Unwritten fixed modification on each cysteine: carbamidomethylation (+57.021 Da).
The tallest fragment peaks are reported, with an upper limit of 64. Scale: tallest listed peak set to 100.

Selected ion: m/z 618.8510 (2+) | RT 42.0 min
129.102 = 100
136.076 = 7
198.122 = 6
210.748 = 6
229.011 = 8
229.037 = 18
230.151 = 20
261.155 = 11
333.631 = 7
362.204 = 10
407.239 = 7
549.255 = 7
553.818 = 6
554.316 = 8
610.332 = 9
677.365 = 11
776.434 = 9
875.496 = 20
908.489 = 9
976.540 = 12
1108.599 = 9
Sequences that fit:
#1 KSLFSNVVTKN [99%]
Formula: C55H93N15O17; Calculated mass: 1235.6874 Da; Error: +0.0 ppm; Share of listed intensity explained: 35%; Protein: Bifunctional purine biosynthesis protein ATIC (ATIC, P31939); Residues: 397-407; Species: Homo sapiens; Observed mass: 1235.687 Da
What each peak is: 198.122: b2-H2O, 261.155: y2, 362.204: y3, 610.332: prec-NH3 2+, 677.365: b6, 776.434: b7, 875.496: b8, 908.489: y8, 976.540: b9, 1108.599: y10

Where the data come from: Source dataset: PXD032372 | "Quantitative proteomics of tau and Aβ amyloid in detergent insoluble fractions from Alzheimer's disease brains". Biological source: Homo sapiens. Recorded for this sample: material: frontal cortex; clinical group: Alzheimer's disease. The proteins underwent Lys-N digestion. MS/MS on Orbitrap Eclipse, fragmentation by HCD.